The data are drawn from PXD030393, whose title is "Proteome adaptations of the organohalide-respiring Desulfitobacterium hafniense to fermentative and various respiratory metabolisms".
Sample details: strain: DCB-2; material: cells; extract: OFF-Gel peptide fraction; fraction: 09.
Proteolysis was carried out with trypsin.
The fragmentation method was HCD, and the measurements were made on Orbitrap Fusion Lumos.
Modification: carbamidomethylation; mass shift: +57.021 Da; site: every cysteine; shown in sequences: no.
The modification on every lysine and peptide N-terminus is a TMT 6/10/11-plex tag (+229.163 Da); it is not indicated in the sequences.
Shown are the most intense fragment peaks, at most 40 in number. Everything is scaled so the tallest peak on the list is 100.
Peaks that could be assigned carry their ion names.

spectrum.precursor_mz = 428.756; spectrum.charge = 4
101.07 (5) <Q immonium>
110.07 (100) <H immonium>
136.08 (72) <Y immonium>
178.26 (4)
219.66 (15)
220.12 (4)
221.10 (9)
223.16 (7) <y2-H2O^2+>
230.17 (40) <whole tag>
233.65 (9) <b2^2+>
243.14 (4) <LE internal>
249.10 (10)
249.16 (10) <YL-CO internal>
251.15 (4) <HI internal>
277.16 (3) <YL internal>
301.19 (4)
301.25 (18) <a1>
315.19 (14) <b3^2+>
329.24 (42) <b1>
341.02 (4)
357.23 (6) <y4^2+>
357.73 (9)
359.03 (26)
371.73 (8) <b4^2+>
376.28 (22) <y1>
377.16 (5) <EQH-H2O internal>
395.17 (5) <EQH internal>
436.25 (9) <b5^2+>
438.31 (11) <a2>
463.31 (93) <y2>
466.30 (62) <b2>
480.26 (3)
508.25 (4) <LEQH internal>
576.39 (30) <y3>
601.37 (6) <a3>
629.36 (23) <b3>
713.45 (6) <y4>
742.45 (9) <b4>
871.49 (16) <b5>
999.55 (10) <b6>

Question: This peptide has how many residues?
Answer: Residue count: 10.

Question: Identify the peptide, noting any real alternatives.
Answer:
* VHYLEQHISK 99%

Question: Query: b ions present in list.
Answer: b1, b2, b3, b4, b5 and b6.

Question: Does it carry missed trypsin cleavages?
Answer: Missed cleavages: none.